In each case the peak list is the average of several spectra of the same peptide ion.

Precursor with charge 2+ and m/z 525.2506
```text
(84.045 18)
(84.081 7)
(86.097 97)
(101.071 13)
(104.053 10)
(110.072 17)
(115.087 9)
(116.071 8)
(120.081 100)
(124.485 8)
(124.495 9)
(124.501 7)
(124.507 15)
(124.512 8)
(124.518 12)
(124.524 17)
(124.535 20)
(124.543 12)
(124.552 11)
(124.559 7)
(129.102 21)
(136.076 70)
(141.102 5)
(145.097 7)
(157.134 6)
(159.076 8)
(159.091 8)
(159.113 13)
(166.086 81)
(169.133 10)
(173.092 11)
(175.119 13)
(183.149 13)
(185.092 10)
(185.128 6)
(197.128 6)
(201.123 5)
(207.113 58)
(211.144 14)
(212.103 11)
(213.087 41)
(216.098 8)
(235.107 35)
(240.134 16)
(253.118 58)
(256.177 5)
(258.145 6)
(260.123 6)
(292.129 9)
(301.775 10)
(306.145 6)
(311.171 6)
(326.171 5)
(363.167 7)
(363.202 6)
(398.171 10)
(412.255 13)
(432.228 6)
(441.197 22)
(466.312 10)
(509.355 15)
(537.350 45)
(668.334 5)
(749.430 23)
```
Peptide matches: {"AYYAGVTASF": "90%"}
Modified residues: none; Elemental formula: C50H68N10O15
Ions assigned: 120.081 (imm. F); 136.076 (imm. Y); 166.086 (y1); 207.113 (a2); 235.107 (b2); 240.134 (internal GVT-H2O); 253.118 (y2); 258.145 (internal GVT); 260.123 (internal TAS); 292.129 (internal YAG); 306.145 (y3-H2O); 398.171 (b3)

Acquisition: The sample under study is from Escherichia coli. Fragmentation: HCD.